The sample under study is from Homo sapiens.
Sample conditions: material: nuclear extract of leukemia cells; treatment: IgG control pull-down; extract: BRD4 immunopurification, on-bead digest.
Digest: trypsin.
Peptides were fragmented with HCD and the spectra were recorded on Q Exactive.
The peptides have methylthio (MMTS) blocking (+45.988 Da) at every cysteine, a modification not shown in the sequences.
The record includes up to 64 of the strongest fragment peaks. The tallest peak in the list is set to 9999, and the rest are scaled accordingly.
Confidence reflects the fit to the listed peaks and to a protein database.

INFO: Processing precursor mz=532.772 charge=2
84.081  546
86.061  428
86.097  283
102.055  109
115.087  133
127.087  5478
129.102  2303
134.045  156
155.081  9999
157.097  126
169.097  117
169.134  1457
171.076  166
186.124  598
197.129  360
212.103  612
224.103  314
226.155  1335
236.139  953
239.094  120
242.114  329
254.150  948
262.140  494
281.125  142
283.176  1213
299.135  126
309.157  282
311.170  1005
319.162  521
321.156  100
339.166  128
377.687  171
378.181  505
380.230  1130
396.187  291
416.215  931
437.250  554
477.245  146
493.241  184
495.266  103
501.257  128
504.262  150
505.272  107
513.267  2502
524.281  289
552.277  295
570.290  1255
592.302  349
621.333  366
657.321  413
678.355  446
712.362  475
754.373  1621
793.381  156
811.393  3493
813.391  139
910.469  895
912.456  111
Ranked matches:
  GPVGPSGPPGKD	near certain, 99%
Mods: none | Chemical formula: C46H73N13O16 | Theoretical neutral mass: 1063.5298 Da | Matched intensity: 88% | Backbone bonds with an ion: 11 of 11 | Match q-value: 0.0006 | Source protein: Collagen alpha-1(III) chain (COL3A1, P02461) | Organism: Homo sapiens | Cleavage: one end was not made by the enzyme | Order not shown by the fragments: none
Explained peaks: 84.081 = Imm-K-NH3, 127.087 = a2, 129.102 = internal VG-CO, 134.045 = y1, 155.081 = b2, 157.097 = internal VG, 169.134 = internal PV-CO, 186.124 = internal GK, 197.129 = internal PV, 224.103 = internal GPS-H2O, 226.155 = a3, 236.139 = b3-H2O, 242.114 = internal GPS, 254.150 = b3, 262.140 = y2, 283.176 = a4, 299.135 = internal GPSG, 309.157 = internal GPPG, 311.170 = b4, 319.162 = y3, 339.166 = internal PSGP, 377.687 = y8²⁺, 380.230 = internal PPGK, 416.215 = y4, 477.245 = b6-H2O, 493.241 = internal PSGPPG, 504.262 = y11²⁺, 513.267 = y5, 524.281 = a7, 552.277 = b7, 570.290 = y6, 657.321 = y7, 754.373 = y8, 793.381 = y9-H2O, 811.393 = y9, 910.469 = y10